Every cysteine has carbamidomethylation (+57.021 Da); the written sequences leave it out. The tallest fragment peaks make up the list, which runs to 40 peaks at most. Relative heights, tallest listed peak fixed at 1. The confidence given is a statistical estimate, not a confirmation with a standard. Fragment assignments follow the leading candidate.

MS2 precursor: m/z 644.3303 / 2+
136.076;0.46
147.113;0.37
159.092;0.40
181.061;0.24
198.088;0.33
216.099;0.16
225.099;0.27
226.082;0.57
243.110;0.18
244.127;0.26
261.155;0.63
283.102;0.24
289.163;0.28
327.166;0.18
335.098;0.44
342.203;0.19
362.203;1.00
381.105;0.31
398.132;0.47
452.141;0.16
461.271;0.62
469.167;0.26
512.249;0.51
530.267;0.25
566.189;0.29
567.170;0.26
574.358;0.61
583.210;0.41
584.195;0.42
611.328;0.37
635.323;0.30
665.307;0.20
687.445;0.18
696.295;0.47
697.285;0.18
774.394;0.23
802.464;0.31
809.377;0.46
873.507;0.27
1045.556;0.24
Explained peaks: y3 362.203 | y2 261.155 | y4 461.271 | y5 574.358 | b2-NH3 226.082 | b7-H2O 696.295 | b4-NH3 398.132 | b8-H2O 809.377 | b6-NH3 584.195 | b6-H2O 583.210 | y1 147.113 | int. TN-H2O 198.088 | y7 802.464 | precursor-H2O(2+) 635.323 | b2-H2O 225.099 | y8 873.507 | y2-NH3 244.127 | b5-NH3 469.167 | b3-NH3 283.102 | y10 1045.556 | int. DII 342.203 | y6 687.445 | b7-NH3 697.285 | b2 243.110 | int. TN 216.099
Rank 1: QNGDADIIVTNK [0.99]
Mods: none
Elemental formula: C53H90N16O21
Explained intensity: 67%
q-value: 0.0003
Measured neutral mass: 1286.646 Da
Residues whose order the peaks leave open: Q1-N2, G3-D4

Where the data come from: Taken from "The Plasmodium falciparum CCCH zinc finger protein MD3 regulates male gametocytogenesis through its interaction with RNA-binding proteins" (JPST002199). Sample details: organism: Plasmodium falciparum. Digested with trypsin. Tandem mass spectra were obtained by HCD.